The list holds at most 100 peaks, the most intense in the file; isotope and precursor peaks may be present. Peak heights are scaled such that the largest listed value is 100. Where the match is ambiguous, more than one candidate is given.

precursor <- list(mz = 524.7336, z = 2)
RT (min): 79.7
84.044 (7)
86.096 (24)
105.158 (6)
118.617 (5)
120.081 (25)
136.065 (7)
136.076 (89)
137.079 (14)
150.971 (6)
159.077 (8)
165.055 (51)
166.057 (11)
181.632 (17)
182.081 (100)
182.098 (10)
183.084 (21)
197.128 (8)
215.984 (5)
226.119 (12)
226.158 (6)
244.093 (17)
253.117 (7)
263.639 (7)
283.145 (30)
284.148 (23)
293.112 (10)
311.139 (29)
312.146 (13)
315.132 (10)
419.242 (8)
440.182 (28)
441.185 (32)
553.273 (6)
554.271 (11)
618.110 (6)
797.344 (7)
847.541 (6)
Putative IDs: {"FYEIQDAY": "98%"}
Elemental formula: C50H65N9O16
Theoretical neutral mass: 1047.4549 Da
Bonds covered: 5 of 7
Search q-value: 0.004
Protein match: NAD(P)H-quinone oxidoreductase subunit J, chloroplastic (ndhJ, P56754)
Residues: 151-158
Cleavage: one end was not made by the enzyme
Labelled peaks:
y1 182.081
imm. Y 136.076
a2 283.145
b2 311.139
b3 440.182
imm. F 120.081
imm. L/I 86.096
y1+i 183.084
internal QD 244.093
imm. Y+i 137.079
b2+i 312.146
internal YE 293.112
internal QDA 315.132
y2 253.117
imm. E-H2O 84.044
b4 553.273

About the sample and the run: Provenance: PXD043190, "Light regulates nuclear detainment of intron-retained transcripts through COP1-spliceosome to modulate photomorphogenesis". The specimen is from Arabidopsis thaliana. Sample details: genotype: DCS1 overexpression (YFP tag); treatment: immunoprecipitation bait DCS1 (YFP tag). Digestion was done with trypsin. Instrument: Orbitrap Fusion, HCD.